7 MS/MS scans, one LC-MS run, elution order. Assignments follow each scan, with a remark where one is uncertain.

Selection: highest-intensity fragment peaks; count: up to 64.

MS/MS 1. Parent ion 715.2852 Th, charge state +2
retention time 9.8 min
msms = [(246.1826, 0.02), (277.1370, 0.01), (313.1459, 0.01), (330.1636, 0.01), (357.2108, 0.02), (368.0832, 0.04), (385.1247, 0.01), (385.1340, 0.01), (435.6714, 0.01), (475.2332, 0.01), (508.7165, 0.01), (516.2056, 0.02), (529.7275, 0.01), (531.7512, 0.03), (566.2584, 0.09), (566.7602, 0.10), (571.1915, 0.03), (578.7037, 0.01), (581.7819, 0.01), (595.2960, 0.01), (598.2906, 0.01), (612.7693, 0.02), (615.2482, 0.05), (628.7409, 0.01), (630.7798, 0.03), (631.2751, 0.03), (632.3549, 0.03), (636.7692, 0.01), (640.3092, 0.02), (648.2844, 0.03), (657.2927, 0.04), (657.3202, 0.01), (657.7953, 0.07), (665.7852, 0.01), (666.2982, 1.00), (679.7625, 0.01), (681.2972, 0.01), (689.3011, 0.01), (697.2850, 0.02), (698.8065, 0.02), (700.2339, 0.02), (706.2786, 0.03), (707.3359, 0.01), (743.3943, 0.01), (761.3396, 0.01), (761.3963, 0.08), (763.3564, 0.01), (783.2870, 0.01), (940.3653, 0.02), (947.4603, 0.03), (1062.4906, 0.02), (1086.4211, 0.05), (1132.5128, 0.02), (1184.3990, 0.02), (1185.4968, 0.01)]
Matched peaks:
246.1826	y2 +VK
632.3549	y5 +KEE
761.3963	y6 +E
947.4603	y8 +GE
1062.4906	y9 +D
531.7512	y9^2
615.2482	y10^2 +S(ph)
679.7625	y11^2 +E
368.0832	b3 +AES(ph)
1184.3990	b10
357.2108	y3-H2O
743.3943	y6-H2O
566.2584	y10-H3PO4^2
630.7798	y11-H3PO4^2
385.1340	b4-H3PO4
571.1915	b6-H3PO4
700.2339	b7-H3PO4
1086.4211	b10-H3PO4
1185.4968	b11-H3PO4
666.2982	prec-H3PO4^2
706.2786	prec-H2O^2
566.7602	y10-H3PO4^2 M+1
Top hit: AES(ph)DGEEKEEVK (99%)
Precursor error: -6.9 ppm
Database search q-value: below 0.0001
Neutral mass: 1428.556 Da

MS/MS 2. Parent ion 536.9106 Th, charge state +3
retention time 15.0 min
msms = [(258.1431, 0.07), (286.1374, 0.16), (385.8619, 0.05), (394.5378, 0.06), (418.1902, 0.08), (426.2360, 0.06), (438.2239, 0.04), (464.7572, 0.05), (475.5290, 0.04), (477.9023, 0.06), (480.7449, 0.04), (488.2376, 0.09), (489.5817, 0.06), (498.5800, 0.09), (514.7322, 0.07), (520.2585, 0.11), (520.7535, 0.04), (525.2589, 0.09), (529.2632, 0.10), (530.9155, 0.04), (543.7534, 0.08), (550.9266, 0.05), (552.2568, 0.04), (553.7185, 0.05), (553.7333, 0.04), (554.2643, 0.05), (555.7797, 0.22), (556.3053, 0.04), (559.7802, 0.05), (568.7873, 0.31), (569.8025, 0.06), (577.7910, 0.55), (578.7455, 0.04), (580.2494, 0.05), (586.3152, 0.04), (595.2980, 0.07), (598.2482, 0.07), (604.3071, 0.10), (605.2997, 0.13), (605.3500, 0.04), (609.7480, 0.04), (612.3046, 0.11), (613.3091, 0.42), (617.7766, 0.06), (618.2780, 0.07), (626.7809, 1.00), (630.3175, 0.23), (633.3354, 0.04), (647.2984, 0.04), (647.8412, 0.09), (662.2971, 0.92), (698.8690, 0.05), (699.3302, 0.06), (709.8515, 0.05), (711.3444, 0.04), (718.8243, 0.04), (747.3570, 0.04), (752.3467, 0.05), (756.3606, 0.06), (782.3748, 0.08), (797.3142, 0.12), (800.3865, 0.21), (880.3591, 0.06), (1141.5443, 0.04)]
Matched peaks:
630.3175	y5
797.3142	y6 +S(ph)
626.7809	y10^2
662.2971	y11^2 +A
747.3570	y13^2 +GL
286.1374	b3 +DGL
612.3046	y5-H2O
699.3302	y6-H3PO4
800.3865	y7-H3PO4
880.3591	y7-H2O
529.2632	y9-H3PO4^2
577.7910	y10-H3PO4^2
617.7766	y10-H2O^2
613.3091	y11-H3PO4^2
258.1431	a3
426.2360	internal-APEK
618.2780	y10-H2O^2 M+1
Top hit: DGLAPEKTS(ph)PDRDK (99%)
Precursor error: -5.7 ppm
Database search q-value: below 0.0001
Neutral mass: 1607.710 Da

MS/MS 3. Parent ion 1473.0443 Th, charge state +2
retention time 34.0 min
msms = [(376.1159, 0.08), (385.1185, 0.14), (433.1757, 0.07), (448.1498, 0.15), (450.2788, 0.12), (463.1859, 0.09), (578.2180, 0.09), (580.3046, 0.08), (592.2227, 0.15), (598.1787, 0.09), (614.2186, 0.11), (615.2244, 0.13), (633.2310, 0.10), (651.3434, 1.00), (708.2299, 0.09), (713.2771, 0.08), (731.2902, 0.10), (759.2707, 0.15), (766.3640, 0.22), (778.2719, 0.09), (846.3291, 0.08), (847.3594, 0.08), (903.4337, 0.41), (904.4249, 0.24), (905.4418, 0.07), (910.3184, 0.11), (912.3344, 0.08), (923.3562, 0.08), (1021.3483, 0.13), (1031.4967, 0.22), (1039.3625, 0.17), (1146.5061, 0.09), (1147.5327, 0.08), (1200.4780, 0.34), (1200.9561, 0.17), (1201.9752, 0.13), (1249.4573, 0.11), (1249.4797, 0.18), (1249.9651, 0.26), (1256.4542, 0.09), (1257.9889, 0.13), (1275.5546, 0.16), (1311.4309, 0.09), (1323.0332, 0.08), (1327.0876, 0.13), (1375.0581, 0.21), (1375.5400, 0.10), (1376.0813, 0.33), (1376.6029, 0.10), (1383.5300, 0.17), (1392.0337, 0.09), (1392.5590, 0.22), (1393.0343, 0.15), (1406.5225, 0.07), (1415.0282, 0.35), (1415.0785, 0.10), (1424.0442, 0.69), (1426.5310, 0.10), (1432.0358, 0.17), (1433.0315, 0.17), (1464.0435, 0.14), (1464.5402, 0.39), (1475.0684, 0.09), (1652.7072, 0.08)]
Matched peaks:
580.3046	y4
651.3434	y5 +A
766.3640	y6 +D
903.4337	y7 +H
1031.4967	y8 +Q
1146.5061	y9 +D
1275.5546	y10 +E
1200.9561	y19^2
1249.4797	y20^2 +P
448.1498	b4
910.3184	b8
1039.3625	b9 +E
1200.4780	y20-H3PO4^2
614.2186	b6-H2O
778.2719	b7-NH3
1021.3483	b9-H2O
1256.4542	b11-NH3
1424.0442	prec-H3PO4^2
1464.0435	prec-H2O^2
1464.5402	prec-NH3^2
592.2227	internal-PSYDE
Top hit: EGM(ox)NPSYDEYADS(ph)DEDQHDAYLER (90%)
Precursor error: +2.9 ppm
Neutral mass: 2944.074 Da

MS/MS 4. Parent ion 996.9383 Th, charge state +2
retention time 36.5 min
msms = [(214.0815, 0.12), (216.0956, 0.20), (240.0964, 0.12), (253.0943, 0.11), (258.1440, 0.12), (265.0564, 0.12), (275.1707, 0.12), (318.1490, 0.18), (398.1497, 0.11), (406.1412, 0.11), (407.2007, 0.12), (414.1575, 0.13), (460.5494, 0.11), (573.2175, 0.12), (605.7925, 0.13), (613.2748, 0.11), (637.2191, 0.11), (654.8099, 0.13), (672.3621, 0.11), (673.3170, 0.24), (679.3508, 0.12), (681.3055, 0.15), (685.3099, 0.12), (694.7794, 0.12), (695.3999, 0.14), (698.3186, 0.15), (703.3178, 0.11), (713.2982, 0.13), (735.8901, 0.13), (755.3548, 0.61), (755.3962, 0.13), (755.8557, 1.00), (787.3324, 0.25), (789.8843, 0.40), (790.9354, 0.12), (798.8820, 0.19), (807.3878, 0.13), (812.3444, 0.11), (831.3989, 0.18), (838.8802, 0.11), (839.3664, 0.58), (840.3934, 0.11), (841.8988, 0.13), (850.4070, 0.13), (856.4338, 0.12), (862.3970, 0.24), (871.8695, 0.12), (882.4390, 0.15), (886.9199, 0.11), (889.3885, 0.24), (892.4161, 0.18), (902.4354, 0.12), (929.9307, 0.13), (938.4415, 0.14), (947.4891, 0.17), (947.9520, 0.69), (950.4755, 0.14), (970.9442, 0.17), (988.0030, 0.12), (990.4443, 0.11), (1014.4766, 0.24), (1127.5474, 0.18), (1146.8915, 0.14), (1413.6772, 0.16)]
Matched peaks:
275.1707	y2 +QK
787.3324	y6
1014.4766	y8 +NI
1127.5474	y9 +L
838.8802	y14^2
889.3885	y15^2 +T
216.0956	b2 +SQ
258.1440	y2-NH3
605.7925	y10-H2O^2
698.3186	y12-NH3^2
789.8843	y14-H3PO4^2
840.3934	y15-H3PO4^2
947.9520	prec-H3PO4^2
398.1497	internal-HME
Top hit: SQTPS(ph)PSTLNIDHMEQK (35%); else SQTPSPST(ph)LNIDHMEQK (25%); else SQTPSPS(ph)TLNIDHMEQK (20%); else SQT(ph)PSPSTLNIDHMEQK (5%)
These differ only in where the modification sits.
Neutral mass: 1991.862 Da

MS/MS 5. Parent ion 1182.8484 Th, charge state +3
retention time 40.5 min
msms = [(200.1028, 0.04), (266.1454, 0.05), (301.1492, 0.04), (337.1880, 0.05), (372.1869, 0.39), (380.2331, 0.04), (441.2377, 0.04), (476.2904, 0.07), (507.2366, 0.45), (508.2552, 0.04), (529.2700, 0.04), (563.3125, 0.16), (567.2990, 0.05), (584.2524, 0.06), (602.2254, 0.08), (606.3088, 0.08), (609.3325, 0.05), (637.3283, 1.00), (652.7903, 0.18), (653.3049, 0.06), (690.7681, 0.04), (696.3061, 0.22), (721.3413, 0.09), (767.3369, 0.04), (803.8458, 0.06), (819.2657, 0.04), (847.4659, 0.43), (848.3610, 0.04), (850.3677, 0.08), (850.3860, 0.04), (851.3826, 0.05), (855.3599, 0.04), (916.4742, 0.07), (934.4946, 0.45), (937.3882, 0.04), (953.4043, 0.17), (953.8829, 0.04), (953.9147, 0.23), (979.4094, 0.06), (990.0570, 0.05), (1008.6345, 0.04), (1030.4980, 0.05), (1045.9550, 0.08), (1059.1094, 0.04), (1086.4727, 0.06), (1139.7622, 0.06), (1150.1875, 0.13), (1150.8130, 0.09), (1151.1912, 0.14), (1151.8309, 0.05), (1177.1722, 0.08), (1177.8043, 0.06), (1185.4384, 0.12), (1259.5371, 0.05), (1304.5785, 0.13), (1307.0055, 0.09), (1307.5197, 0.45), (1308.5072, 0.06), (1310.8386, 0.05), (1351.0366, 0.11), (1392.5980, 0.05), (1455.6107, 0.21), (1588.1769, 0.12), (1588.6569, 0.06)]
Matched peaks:
507.2366	y5
606.3088	y6 +V
721.3413	y7 +D
850.3860	y8 +E
979.4094	y9 +E
1304.5785	y12 +PVE
652.7903	y12^2
696.3061	y13^2 +S
803.8458	y16^2 +GSA
953.4043	y19^2 +PDS
1307.0055	y26^2
1455.6107	y29^2 +PLS
1588.1769	y32^2 +PPA
372.1869	b4
637.3283	b7 +PPA
847.4659	b9 +PL
934.4946	b10 +S
916.4742	b10-H2O
609.3325	a7
1150.1875	prec-H3PO4^3
1177.1722	prec-NH3^3
200.1028	internal-AQ
301.1492	internal-TAQ
563.3125	internal-PPAPLS
584.2524	internal-PVEEE
Top hit: ATAQPPAPLSPDSGS(ph)PSPDSGSASPVEEEDVGSSEK (55%); else ATAQPPAPLSPDSGSPS(ph)PDSGSASPVEEEDVGSSEK (30%); else ATAQPPAPLSPDS(ph)GSPSPDSGSASPVEEEDVGSSEK (5%)
These differ only in where the modification sits.
Neutral mass: 3545.523 Da

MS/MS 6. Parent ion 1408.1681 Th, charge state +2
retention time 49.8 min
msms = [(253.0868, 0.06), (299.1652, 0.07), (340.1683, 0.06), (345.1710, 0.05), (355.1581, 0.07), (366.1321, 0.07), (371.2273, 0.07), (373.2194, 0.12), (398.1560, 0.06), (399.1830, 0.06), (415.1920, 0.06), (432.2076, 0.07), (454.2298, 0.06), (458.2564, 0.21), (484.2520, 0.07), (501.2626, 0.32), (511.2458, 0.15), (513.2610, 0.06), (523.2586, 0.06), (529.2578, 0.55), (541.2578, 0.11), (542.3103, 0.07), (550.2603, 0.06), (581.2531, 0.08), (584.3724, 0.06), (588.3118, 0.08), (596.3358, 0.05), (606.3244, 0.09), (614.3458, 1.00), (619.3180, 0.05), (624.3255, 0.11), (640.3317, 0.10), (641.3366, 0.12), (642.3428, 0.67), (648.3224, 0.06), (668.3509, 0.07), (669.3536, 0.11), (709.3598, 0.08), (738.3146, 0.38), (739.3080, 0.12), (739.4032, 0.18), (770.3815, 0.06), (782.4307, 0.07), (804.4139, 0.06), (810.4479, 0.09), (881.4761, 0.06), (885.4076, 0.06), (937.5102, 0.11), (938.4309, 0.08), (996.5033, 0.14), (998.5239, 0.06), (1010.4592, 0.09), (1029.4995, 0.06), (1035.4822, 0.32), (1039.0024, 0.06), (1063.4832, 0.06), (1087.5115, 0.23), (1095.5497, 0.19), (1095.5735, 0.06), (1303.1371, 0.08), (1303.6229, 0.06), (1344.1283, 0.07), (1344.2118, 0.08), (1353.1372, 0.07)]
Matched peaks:
373.2194	y3 +PTR
738.3146	y6 +PST(ph)
938.4309	y8 +LS
1035.4822	y9 +P
1087.5115	y21^2
529.2578	b6
642.3428	b7 +L
739.4032	b8 +P
810.4479	b9 +A
881.4761	b10 +A
996.5033	b11 +D
1095.5735	b12 +V
640.3317	y6-H3PO4
937.5102	y9-H3PO4
454.2298	b5-H2O
511.2458	b6-H2O
624.3255	b7-H2O
Top hit: LPSSSGLPAADVSPATAEEPLSPST(ph)PTR (70%); else LPSSSGLPAADVSPATAEEPLSPS(ph)TPTR (15%)
These differ only in where the modification sits.
Neutral mass: 2814.322 Da

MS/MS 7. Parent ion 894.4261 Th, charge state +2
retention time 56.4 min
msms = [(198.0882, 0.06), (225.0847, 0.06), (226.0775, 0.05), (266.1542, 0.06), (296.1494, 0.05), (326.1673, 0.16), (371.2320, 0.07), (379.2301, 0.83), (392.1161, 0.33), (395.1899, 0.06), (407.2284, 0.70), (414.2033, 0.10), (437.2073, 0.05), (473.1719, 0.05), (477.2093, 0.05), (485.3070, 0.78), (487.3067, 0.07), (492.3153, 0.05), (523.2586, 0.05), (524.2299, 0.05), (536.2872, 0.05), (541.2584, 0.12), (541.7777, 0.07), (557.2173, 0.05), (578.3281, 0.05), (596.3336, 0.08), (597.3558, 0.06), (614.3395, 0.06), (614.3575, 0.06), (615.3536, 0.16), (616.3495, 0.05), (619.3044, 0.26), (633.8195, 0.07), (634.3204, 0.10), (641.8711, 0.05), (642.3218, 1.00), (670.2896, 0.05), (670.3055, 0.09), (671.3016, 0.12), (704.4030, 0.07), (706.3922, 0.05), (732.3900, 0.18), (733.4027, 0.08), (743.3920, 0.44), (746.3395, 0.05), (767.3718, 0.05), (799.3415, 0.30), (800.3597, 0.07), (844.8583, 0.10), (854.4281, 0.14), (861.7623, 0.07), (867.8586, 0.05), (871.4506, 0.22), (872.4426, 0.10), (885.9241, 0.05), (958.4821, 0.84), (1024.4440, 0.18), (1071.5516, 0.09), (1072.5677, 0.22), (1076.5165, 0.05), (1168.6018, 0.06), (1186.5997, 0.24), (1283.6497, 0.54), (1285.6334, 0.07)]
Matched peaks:
485.3070	y4
614.3575	y5 +E
743.3920	y6 +E
871.4506	y7 +Q
958.4821	y8 +S
1071.5516	y9 +L
536.2872	y9^2
1186.5997	y10 +D
1283.6497	y11 +P
642.3218	y11^2
392.1161	b3 +(pyro)-QIS(ph)
371.2320	y3-NH3
596.3336	y5-H2O
854.4281	y7-NH3
1168.6018	y10-H2O
633.8195	y11-NH3^2
407.2284	b4-H3PO4
619.3044	b6-H3PO4
732.3900	b7-H3PO4
1076.5165	b10-H3PO4
885.9241	prec-NH3^2
541.2584	internal-PDLSQ
670.3055	internal-PDLSQE
634.3204	y11-NH3^2 M+1
Top hit: (pyro)-QIS(ph)LPDLSQEEPQLK (99%)
Precursor error: -0.8 ppm
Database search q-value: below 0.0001
Neutral mass: 1786.838 Da

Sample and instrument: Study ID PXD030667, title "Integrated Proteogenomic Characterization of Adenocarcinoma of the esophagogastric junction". Taxonomy: Homo sapiens. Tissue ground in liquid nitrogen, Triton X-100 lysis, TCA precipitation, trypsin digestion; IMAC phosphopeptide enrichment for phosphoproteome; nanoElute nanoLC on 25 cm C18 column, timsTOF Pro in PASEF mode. Digestion enzyme: trypsin.